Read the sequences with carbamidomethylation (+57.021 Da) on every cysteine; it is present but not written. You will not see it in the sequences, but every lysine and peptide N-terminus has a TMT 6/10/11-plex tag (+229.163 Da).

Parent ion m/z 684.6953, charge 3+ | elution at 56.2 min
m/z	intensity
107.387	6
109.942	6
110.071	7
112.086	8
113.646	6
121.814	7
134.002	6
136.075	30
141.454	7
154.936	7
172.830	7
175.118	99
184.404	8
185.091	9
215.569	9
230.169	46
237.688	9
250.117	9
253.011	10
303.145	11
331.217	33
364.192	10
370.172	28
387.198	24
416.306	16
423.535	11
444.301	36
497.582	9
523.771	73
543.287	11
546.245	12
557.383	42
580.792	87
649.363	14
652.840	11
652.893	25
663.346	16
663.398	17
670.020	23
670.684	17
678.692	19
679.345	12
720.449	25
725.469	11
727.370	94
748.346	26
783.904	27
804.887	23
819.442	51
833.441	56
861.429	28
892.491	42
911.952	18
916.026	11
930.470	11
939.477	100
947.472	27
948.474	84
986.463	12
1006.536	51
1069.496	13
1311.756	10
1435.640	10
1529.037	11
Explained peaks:
m/z 112.086: immonium R-NH3
m/z 136.075: immonium Y
m/z 175.118: y1
m/z 185.091: PS internal
m/z 230.169: tag ion
m/z 331.217: b1
m/z 364.192: y7(2+)
m/z 370.172: y3-NH3
m/z 387.198: y3
m/z 416.306: a2
m/z 444.301: b2
m/z 523.771: y9(2+)
m/z 543.287: y5
m/z 557.383: b3
m/z 580.792: y10(2+)
m/z 663.346: b9(2+)
m/z 678.692: prec-H2O(3+)
m/z 720.449: b4
m/z 727.370: y7
m/z 748.346: y13(2+)
m/z 783.904: b12(2+)
m/z 804.887: y14(2+)
m/z 833.441: b13(2+)
m/z 861.429: y15(2+)
m/z 892.491: b6
m/z 930.470: b15-H2O(2+)
m/z 939.477: b15(2+)
m/z 1006.536: b7
Potential peptides:
1) TIIYGN[+0.9840]NYRPSGVPDR	95%
Modified residues: deamidation on N6
Error: +0.1 ppm
Bond coverage: 11 of 15
Residues whose order the peaks leave open: G5-N6, Y8-R9, P10-S11, P14-D15

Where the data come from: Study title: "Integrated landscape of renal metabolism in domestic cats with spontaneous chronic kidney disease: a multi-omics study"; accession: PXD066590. The material is from Felis catus. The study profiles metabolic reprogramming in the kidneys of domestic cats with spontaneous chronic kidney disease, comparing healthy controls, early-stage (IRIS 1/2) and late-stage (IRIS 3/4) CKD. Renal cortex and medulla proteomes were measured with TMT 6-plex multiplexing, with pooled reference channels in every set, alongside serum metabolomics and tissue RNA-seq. Experimental condition: material: kidney medulla. Proteolytic enzyme: trypsin. For these measurements the instrument was Orbitrap Fusion Lumos.